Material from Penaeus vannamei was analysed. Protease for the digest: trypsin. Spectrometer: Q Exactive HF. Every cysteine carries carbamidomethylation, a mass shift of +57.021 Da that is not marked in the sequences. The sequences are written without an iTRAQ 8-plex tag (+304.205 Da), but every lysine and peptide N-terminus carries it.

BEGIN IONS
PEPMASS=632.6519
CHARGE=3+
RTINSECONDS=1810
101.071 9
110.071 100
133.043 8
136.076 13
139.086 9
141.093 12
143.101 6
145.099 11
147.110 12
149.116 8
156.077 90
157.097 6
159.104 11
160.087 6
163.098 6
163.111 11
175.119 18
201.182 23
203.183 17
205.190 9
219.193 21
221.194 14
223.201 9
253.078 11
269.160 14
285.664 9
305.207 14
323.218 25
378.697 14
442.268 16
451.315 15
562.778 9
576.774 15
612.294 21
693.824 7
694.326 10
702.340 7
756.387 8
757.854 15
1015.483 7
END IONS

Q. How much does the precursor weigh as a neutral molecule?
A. 1894.934 Da. Working: subtract the proton mass 1.00728 from the m/z, then multiply by 3.

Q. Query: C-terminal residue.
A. H (histidine).

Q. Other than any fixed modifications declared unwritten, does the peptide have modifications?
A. Nope.

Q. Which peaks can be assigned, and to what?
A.
156.077 → y1 +H
269.160 → y2 +L
442.268 → b1 +H
285.664 → b2++ +Q
756.387 → b4 +AD
378.697 → b4++
1015.483 → b6 +VC
576.774 → b7++ +H
612.294 → b8++ +A
693.824 → b9++ +Y
757.854 → b10++ +Q
101.071 → imm Q
110.071 → imm H
133.043 → imm C(cam)
136.076 → imm Y
305.207 → intact tag
694.326 → b9++ 13C

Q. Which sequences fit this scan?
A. HQADVCHAYQILH
Confidence: 99%

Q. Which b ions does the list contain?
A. b1, b2, b4, b6, b7, b8, b9 and b10.

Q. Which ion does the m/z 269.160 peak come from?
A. m/z 269.160 corresponds to y2, i.e. the last 2 residues (LH), charge 1+.